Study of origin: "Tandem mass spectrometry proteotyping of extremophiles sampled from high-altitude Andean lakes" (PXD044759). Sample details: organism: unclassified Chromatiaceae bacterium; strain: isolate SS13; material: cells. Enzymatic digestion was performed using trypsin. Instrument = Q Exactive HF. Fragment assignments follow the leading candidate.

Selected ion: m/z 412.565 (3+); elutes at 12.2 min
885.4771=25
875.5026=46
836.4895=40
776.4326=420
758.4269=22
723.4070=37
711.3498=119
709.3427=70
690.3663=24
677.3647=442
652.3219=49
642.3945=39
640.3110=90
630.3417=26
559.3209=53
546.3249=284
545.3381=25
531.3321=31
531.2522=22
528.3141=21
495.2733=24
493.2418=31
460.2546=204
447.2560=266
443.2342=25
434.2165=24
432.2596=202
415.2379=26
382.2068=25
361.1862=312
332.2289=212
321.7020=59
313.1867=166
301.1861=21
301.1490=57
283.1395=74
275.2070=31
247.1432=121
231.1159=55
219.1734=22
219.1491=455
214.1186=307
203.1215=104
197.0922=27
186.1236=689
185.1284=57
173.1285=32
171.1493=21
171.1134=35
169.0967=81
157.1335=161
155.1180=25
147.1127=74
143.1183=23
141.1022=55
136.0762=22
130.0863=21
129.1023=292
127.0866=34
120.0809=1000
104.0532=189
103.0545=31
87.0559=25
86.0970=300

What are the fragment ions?
87.0559 is imm N | 104.0532 is imm M | 120.0809 is imm F | 129.1023 is y1-H2O | 130.0863 is y1-NH3 | 147.1127 is y1 | 186.1236 is internal GK | 203.1215 is internal VM-CO | 214.1186 is internal VN | 219.1491 is a2 | 231.1159 is internal VM | 247.1432 is b2 | 275.2070 is y2 | 301.1490 is internal DGK | 313.1867 is internal VNV | 332.2289 is y3 | 361.1862 is b3 | 432.2596 is a4 | 447.2560 is y4 | 460.2546 is b4 | 495.2733 is y9^2+ | 528.3141 is y5-H2O | 531.3321 is a5 | 546.3249 is y5 | 559.3209 is b5 | 677.3647 is y6 | 690.3663 is b6 | 758.4269 is y7-H2O | 776.4326 is y7 | 875.5026 is y8

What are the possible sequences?
  FVNVVMVDGKK [0.99]